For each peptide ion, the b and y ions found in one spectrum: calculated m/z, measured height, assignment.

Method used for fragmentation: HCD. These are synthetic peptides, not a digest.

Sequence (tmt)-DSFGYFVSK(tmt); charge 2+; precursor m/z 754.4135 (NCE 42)
345.197=100% b1
376.276=46% y1
432.229=70% b2
463.308=82% y2
562.376=41% y3
579.298=40% b3
636.319=90% b4
709.445=36% y4
799.382=80% b5
872.508=9% y5
929.529=16% y6
946.451=60% b6
1045.519=17% b7
1076.598=4% y7
1132.551=5% b8
1163.630=11% y8

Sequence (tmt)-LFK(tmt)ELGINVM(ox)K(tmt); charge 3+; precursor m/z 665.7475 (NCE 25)
488.815=33% b4^2
523.311=33% y2
545.357=67% b5^2
630.410=100% b7^2
687.431=67% b8^2
736.422=67% y4
736.966=67% b9^2

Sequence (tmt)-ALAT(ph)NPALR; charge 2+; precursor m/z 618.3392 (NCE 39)
175.119=100% y1
288.203=7% y2
301.207=69% b1
359.240=3% y3
414.291=52% b2
456.293=47% y4
485.328=26% b3
570.336=41% y5
780.385=3% b5

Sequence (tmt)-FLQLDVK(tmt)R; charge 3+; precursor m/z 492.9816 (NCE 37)
175.119=26% y1
266.692=3% y2^2
316.226=100% y3^2
373.740=5% y4^2
377.239=20% b1
430.282=3% y5^2
490.323=25% b2
494.311=4% y6^2
550.853=11% y7^2
618.381=25% b3
631.445=3% y3
651.913=21% b7^2
731.465=4% b4
746.472=2% y4
846.492=35% b5
859.556=2% y5
945.561=3% b6
987.615=2% y6

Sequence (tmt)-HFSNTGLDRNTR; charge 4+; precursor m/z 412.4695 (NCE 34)
175.119=40% y1
273.659=100% y4^2
276.167=13% y2
301.168=9% b3^2
331.172=4% y5^2
358.190=9% b4^2
387.714=4% y6^2
390.210=32% y3
408.714=25% b5^2
416.225=38% y7^2
419.889=6% b9^3
437.224=43% b6^2
457.904=4% b10^3
466.749=26% y8^2
491.586=6% b11^3
493.766=8% b7^2
523.771=19% y9^2
546.311=8% y4
551.280=21% b8^2

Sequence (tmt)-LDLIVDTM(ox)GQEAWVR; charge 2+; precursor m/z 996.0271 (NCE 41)
175.119=33% y1
274.187=6% y2
343.254=19% b1
458.281=100% b2
460.267=5% y3
531.304=15% y4
571.365=34% b3
660.346=2% y5
684.449=21% b4
783.518=7% b5
788.405=1% y6
845.426=4% y7
898.545=9% b6
999.592=2% b7

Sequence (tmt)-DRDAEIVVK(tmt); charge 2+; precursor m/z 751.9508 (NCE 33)
345.197=10% b1
376.276=84% y1
475.344=29% y2
501.298=20% b2
514.782=9% b7^2
574.413=19% y3
579.856=100% y8^2
616.325=32% b3
687.497=27% y4
816.405=25% b5
887.576=39% y6
929.489=8% b6
1002.603=25% y7
1127.626=21% b8
1158.704=6% y8

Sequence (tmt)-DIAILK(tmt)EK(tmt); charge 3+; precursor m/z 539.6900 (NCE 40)
345.197=100% b1
376.276=45% y1
431.792=11% y3^2
458.281=40% b2
488.334=22% y4^2
505.318=40% y2
529.318=76% b3
544.876=19% y5^2
556.876=14% b6^2
580.394=33% y6^2
621.397=14% b7^2
636.936=37% y7^2
642.402=54% b4
755.486=26% b5
862.576=13% y3
975.660=16% y4
1088.744=6% y5
1159.781=4% y6

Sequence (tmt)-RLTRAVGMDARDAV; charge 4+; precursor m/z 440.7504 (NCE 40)
118.086=18% y1
189.123=5% y2
193.639=10% b1^2
252.840=10% b4^3
276.519=3% b5^3
300.705=3% b3^2
328.549=11% b7^3
372.229=4% b8^3
378.756=4% b4^2
386.271=4% b1
410.571=100% b9^3
434.250=9% b10^3
460.251=6% y4
463.809=6% b6^2
486.284=5% b11^3
492.319=13% b7^2
524.626=11% b12^3
531.289=49% y5
557.839=7% b8^2
615.353=43% b9^2
646.315=27% y6
650.872=14% b10^2
834.377=10% y8

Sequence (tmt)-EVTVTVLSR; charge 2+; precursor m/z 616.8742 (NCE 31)
175.119=100% y1
262.151=15% y2
359.213=88% b1
375.235=10% y3
458.281=44% b2
474.303=10% y4
559.329=33% b3
575.351=23% y5
658.397=47% b4
674.420=18% y6
759.445=78% b5
775.467=59% y7
858.513=96% b6
874.536=84% y8
971.597=61% b7
1058.630=41% b8

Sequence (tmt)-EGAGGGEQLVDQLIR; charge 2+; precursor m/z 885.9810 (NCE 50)
175.119=100% y1
288.203=14% y2
359.213=55% b1
401.287=8% y3
416.234=41% b2
487.271=32% b3
529.346=40% y4
544.293=29% b4
601.314=35% b5
644.373=3% y5
658.336=53% b6
743.441=2% y6
787.378=44% b7
915.437=28% b8
1028.521=3% b9
1242.616=2% b11

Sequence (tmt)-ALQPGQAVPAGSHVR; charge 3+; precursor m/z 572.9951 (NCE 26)
175.119=1% y1
362.198=52% y7^2
411.733=5% y8^2
414.291=4% b2
542.350=58% b3
555.300=4% y5
588.318=2% y12^2
626.337=4% y6
696.424=6% b5
723.390=100% y7
822.458=4% y8
824.483=5% b6
893.495=4% y9
895.520=14% b7
994.588=6% b8